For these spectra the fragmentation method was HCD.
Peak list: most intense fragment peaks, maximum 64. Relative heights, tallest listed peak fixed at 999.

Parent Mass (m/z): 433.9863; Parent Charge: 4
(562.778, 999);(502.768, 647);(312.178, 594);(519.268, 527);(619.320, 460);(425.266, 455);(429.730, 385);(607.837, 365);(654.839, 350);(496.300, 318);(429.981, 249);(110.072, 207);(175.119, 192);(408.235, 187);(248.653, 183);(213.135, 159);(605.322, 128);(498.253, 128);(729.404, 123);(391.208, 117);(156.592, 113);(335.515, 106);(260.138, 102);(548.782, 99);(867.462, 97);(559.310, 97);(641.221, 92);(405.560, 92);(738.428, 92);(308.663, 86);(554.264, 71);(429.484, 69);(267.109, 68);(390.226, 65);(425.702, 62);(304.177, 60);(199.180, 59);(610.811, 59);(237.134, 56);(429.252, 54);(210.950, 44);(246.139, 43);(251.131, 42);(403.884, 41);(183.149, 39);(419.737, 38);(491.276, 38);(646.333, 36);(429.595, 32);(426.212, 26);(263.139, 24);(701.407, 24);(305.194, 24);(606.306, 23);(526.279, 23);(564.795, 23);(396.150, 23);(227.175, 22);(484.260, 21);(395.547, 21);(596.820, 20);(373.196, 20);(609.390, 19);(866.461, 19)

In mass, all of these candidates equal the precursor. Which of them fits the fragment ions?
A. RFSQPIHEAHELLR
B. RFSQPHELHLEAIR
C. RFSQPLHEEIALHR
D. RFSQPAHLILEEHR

Best fit: C
Tally of matched b and y ions: 17 for A, 12 for B, 28 for C and 12 for D.

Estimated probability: 0.99
Peak assignments:
imm(H)	110.072
y2++	156.592
y1	175.119
y3++	213.135
y4++	248.653
b4-H2O++	251.131
b4++	260.138
internal HE	267.109
b2	304.177
y5++	305.194
b5++	308.663
y2	312.178
y8+++	335.515
b3-H2O	373.196
b3	391.208
internal HEE	396.150
y10+++	405.560
y3-NH3	408.235
y3	425.266
prec-H2O++++	429.484
prec-NH3++++	429.730
prec-NH3++++ M+1	429.981
a4	491.276
y4	496.300
b8++	498.253
y8++	502.768
b4	519.268
y13+++	526.279
b9-NH3++	554.264
y9++	559.310
b9++	562.778
y10++	607.837
y5	609.390
b10-NH3++	610.811
b10++	619.320
b11++	654.839
a6	701.407
b6	729.404
y6	738.428
b7	866.461
y7	867.462